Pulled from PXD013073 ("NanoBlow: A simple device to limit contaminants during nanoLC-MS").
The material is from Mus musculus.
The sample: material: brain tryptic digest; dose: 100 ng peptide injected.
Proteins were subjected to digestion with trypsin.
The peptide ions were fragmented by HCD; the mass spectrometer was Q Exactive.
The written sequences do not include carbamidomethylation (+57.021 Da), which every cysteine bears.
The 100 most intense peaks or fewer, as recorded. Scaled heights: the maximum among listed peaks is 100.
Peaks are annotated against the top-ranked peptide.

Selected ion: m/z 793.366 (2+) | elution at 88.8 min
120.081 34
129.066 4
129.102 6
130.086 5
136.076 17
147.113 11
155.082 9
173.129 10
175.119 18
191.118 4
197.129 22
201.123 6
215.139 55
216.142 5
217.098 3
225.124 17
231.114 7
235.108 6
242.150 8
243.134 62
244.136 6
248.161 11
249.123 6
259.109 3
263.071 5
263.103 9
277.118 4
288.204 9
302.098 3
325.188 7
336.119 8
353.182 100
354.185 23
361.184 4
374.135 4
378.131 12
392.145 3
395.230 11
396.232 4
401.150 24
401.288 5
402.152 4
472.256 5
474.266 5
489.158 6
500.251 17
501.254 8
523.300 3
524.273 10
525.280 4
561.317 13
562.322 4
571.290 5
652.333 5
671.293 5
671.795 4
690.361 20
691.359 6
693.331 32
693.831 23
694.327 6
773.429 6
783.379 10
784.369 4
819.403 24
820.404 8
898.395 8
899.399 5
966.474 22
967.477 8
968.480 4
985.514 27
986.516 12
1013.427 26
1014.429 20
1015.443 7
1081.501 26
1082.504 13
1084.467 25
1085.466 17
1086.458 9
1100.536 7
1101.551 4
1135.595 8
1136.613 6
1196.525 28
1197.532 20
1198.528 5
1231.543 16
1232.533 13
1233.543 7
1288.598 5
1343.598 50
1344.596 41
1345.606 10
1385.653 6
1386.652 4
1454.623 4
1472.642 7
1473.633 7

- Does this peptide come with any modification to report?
  No.

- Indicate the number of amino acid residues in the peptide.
  Number of residues: 12.

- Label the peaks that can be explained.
  175.12 is y1 | 288.20 is y2 | 401.29 is y3 | 561.32 is y4 | 690.36 is y5 | 819.40 is y6 | 966.47 is y7 | 1081.50 is y8 | 1196.53 is y9 | 1343.60 is y10 | 1472.64 is y11 | 243.13 is b2 | 1454.62 is y11-H2O | 225.12 is b2-H2O | 215.14 is a2 | 374.14 is internal-EFD-H2O | 378.13 is internal-FDD | 392.15 is internal-EFD | 120.08 is F immonium | 216.14 is a2 13C | 244.14 is b2 13C | 562.32 is y4 13C | 691.36 is y5 13C | 820.40 is y6 13C | 967.48 is y7 13C | 968.48 is y7 13C2 | 1082.50 is y8 13C | 1197.53 is y9 13C | 1198.53 is y9 13C2 | 1344.60 is y10 13C | 1345.61 is y10 13C2 | 1473.63 is y11 13C

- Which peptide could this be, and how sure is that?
  IEFDDFEECLLR [almost certain]

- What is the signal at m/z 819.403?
  Identity of m/z 819.403: y6 - the last 6 residues (EECLLR), charge 1+.